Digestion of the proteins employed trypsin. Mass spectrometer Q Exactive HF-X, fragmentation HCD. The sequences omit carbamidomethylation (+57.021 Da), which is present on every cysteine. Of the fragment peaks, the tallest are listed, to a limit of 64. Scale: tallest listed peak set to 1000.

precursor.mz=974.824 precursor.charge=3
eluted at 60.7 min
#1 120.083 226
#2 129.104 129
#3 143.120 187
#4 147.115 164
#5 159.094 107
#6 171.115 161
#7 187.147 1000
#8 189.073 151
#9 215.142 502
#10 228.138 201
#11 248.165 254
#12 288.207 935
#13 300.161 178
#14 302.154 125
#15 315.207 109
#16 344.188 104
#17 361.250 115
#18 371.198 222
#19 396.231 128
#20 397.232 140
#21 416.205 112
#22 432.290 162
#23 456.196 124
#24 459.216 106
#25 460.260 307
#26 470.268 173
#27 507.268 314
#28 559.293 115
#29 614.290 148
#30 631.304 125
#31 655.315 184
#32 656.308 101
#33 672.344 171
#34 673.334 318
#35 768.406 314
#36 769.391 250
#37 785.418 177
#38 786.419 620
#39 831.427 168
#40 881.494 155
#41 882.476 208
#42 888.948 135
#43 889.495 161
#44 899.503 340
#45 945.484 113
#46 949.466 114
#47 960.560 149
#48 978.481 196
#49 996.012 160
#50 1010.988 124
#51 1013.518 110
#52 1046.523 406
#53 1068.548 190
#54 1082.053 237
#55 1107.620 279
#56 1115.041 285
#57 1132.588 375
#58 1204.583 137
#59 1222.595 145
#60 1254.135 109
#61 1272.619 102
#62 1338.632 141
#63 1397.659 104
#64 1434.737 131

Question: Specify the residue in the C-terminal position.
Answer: Lysine, K.

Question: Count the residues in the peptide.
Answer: It has 27 residues.

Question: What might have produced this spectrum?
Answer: MGLNGWTATTIDGGLSCQFEHTLAITK
Assignment confidence: 0.99

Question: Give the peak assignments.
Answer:
- F immonium, 120.083
- y1-H2O, 129.104
- y1, 147.115
- W immonium, 159.094
- b2, 189.073
- internal GGL, 228.138
- y2, 248.165
- b3, 302.154
- y6-NH3++, 315.207
- y3, 361.250
- b4, 416.205
- y4, 432.290
- b5-NH3, 456.196
- y15++, 831.427
- y16++, 888.948
- y17++, 945.484
- y18++, 996.012
- y19++, 1046.523
- y20++, 1082.053
- y21++, 1132.588
- y23++, 1254.135
- b24-H2O++, 1272.619
- y12, 1434.737

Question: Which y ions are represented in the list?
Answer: y1, y2, y3, y4, y12, y15, y16, y17, y18, y19, y20, y21 and y23.

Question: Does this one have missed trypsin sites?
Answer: The peptide contains none.

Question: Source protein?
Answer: Methionine aminopeptidase (map, A0A1D2LYX7, Brochothrix thermosphacta), residues 213 to 239; number of other genes with the same peptide: 1.

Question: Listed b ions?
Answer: b2, b3 and b4.